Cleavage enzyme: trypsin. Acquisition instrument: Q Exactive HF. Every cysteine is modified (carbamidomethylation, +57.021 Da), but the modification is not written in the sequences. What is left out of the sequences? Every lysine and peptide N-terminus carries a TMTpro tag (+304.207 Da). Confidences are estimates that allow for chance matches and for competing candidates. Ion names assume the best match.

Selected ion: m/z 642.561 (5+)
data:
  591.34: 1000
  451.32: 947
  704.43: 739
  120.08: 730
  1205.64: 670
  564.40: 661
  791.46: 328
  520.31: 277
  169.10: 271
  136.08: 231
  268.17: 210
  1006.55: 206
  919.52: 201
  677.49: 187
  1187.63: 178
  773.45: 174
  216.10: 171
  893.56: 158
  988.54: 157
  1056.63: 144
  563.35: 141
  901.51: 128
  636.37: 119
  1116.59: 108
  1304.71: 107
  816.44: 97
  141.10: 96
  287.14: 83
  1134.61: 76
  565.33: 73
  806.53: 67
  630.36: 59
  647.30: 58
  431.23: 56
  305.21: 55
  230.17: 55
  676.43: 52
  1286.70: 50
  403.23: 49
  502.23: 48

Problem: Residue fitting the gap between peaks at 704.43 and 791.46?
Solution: Here the gap is 87.03, a match for serine (S) with its residue mass of 87.03.

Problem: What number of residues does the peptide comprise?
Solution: Residues: 25.

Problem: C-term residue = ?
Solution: That is lysine (K).

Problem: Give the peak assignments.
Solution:
- 451.32: y1 +K
- 564.40: y2 +L
- 677.49: y3 +L
- 806.53: y4 +E
- 893.56: y5 +S
- 1056.63: y6 +Y
- 520.31: b3 +GTG
- 591.34: b4 +A
- 704.43: b5 +L
- 791.46: b6 +S
- 919.52: b7 +Q
- 1006.55: b8 +S
- 1134.61: b9 +Q
- 1205.64: b10 +A
- 1304.71: b11 +V
- 773.45: b6-H2O
- 901.51: b7-H2O
- 988.54: b8-H2O
- 1116.59: b9-H2O
- 1187.63: b10-H2O
- 1286.70: b11-H2O
- 563.35: a4
- 676.43: a5
- 141.10: int PA-CO
- 169.10: int PA
- 216.10: int SQ
- 268.17: int PAV
- 287.14: int SQA
- 431.23: int PAVY
- 647.30: int PAVYSE
- 120.08: imm. F
- 136.08: imm. Y
- 305.21: tag ion

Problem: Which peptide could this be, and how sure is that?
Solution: GTGALSQSQAVFLSSFPAVYSELLK (confident)